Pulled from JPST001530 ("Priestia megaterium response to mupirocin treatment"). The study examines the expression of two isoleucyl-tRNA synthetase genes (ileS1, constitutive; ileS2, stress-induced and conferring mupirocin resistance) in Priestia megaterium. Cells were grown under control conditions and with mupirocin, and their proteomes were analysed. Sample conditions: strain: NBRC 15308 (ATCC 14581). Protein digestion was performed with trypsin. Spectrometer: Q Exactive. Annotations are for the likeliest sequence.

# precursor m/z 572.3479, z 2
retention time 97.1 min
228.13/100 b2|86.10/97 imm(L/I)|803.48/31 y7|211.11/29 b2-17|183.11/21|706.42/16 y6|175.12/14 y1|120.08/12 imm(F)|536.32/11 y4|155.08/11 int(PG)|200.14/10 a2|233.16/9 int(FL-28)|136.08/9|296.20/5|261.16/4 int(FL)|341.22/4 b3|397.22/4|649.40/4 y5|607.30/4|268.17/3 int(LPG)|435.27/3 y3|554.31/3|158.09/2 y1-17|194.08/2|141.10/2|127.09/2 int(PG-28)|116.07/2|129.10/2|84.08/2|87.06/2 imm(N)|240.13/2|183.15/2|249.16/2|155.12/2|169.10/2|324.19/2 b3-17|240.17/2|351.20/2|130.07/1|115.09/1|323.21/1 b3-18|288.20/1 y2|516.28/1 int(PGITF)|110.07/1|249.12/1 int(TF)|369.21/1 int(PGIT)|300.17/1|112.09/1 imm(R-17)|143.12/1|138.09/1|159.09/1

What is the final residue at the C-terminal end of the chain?
Residue: arginine (R).

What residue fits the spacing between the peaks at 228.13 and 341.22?
The observed gap, 113.09, agrees with the residue mass of leucine or isoleucine (L/I), 113.08.

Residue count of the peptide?
The peptide has 10 residues.

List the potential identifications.
LNLPGITFLR
Match confidence: 0.99